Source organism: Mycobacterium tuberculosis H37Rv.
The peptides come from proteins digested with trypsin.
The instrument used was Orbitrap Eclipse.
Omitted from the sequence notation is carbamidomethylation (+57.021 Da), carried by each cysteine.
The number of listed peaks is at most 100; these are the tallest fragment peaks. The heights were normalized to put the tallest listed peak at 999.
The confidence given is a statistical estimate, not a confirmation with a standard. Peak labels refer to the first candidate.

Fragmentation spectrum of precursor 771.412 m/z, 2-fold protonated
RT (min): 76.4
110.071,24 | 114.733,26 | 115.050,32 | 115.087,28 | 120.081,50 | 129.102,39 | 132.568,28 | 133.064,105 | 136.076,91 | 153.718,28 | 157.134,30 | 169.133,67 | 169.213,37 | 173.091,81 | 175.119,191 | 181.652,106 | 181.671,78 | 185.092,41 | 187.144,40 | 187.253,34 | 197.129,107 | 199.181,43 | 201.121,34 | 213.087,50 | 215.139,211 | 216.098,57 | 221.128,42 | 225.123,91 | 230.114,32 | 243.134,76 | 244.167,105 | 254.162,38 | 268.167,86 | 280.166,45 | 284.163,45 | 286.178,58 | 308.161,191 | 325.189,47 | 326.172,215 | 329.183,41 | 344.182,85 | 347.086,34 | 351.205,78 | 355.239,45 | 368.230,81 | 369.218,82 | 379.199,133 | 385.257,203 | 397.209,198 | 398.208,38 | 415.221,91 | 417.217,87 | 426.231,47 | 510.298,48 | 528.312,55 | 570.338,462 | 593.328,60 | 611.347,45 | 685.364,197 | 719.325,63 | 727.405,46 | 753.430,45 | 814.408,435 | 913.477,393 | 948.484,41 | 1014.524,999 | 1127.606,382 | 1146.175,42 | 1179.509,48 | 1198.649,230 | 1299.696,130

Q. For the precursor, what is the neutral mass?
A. 1540.809 Da = 2 × (m/z − 1.00728).

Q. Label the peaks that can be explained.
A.
y1: 175.12
y3: 385.26
y5: 570.34
y6: 685.36
y7: 814.41
y8: 913.48
y9: 1014.52
y10: 1127.61
y11: 1198.65
y12: 1299.70
b2: 243.13
b3: 344.18
b4: 415.22
y3-NH3: 368.23
b2-H2O: 225.12
b3-H2O: 326.17
b4-H2O: 397.21
b5-H2O: 510.30
b6-H2O: 611.35
a2: 215.14
internal TA: 173.09
internal LTA-H2O: 268.17
internal LTA: 286.18

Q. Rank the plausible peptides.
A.
1. ELTALTVEDGQPIR (confidence 99%)